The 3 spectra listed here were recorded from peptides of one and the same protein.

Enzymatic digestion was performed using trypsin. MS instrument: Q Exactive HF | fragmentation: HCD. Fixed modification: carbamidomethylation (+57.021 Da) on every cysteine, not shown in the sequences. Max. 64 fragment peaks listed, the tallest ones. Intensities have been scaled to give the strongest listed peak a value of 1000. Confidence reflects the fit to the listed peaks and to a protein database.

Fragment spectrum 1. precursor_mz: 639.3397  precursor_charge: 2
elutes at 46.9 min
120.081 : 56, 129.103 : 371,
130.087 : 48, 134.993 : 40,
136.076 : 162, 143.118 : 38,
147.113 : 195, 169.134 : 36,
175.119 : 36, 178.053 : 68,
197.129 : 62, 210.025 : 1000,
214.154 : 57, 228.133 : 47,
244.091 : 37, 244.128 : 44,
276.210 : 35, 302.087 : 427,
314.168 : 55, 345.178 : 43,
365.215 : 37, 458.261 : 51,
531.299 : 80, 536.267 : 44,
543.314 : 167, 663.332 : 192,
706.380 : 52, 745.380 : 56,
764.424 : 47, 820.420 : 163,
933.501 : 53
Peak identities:
129.103  y1-H2O
130.087  y1-NH3
136.076  immonium Y
147.113  y1
345.178  b3
458.261  b4
531.299  y9^2
543.314  y5
706.380  y6
820.420  y7
933.501  y8
Shortlist:
1) TDKINYPGIEK [99%]

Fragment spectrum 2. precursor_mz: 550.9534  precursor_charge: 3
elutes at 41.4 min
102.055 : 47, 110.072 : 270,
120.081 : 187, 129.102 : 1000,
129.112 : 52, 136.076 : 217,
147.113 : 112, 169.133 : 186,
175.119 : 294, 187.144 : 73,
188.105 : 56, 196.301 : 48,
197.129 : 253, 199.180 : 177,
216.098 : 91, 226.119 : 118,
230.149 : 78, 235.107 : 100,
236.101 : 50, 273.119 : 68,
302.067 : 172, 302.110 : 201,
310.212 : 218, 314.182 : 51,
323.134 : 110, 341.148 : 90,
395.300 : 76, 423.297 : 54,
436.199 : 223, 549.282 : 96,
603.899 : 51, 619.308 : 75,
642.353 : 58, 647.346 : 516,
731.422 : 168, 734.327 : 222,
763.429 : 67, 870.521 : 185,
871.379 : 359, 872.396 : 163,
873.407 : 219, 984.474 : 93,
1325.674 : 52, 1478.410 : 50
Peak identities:
102.055  immonium E
110.072  immonium H
129.112  immonium R
175.119  y1
273.119  y2-NH3
310.212  internal PVI
341.148  b3-NH3
423.297  internal PVII
436.199  y7^2
549.282  y9^2
619.308  y5
647.346  y11^2
734.327  y6
763.429  b7-NH3
871.379  y7
984.474  y8
Shortlist:
1) DNKPVIIHDETVDR [99%]

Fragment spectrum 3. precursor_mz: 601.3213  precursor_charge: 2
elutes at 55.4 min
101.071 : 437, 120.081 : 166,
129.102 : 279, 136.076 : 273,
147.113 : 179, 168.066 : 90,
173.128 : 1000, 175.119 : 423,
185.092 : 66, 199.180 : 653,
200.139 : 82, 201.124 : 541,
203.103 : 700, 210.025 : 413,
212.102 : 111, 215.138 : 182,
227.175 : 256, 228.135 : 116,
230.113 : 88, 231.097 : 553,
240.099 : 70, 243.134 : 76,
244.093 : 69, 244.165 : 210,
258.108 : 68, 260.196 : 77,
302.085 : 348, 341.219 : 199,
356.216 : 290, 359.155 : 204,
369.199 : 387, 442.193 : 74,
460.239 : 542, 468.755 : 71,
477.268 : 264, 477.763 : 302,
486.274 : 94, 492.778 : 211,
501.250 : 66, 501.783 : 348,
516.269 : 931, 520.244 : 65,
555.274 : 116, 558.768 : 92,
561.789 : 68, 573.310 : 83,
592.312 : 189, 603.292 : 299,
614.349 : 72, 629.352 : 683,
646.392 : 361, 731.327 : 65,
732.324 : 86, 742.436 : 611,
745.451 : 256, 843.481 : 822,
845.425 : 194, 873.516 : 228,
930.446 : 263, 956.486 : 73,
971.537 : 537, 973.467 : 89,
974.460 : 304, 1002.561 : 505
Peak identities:
101.071  immonium Q
120.081  immonium F
175.119  y1
199.180  internal LI-CO
203.103  a2
212.102  internal QT-H2O
215.138  internal TL
227.175  internal LI
230.113  internal QT
231.097  b2
240.099  internal EQ-H2O
258.108  internal EQ
359.155  b3
369.199  y3
442.193  b4-H2O
477.268  y8-H2O^2
477.763  y8-NH3^2
486.274  y8^2
516.269  y4
555.274  b5-H2O
592.312  parent-H2O^2
629.352  y5
742.436  y6
843.481  y7
971.537  y8
Shortlist:
1) TEQTLIFGHR [99%]

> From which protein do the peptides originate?
Glycerophosphodiester phosphodiesterase (BSQ49_00780, A0A3S6QLX8, Liquorilactobacillus hordei).

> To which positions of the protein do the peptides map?
TEQTLIFGHR (2-11), DNKPVIIHDETVDR (45-58), TDKINYPGIEK (108-118).

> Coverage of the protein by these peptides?
They cover 35 of 228 residues (15%).